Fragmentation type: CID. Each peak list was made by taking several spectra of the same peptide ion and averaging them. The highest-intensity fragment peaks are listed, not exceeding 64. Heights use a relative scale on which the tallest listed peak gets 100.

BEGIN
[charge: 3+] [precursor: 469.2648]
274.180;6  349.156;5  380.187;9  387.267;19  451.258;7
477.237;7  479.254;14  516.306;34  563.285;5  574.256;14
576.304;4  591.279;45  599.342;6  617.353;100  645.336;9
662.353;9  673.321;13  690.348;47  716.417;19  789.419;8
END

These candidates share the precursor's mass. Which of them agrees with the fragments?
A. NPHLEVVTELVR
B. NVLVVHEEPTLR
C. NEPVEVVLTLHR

A, sequence NPHLEVVTELVR. Count the b and y ions that match: 9 for A, 0 for B and 0 for C.

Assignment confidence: high, 99%
What each peak is: 274.180 is y2 | 349.156 is b3 | 380.187 is HLE internal | 387.267 is y3 | 477.237 is PHLE internal | 479.254 is HLEV internal | 516.306 is y4 | 563.285 is a5 | 574.256 is b5-NH3 | 576.304 is PHLEV internal | 591.279 is b5 | 599.342 is y5-H2O | 617.353 is y5 | 662.353 is a6 | 673.321 is b6-NH3 | 690.348 is b6 | 716.417 is y6 | 789.419 is b7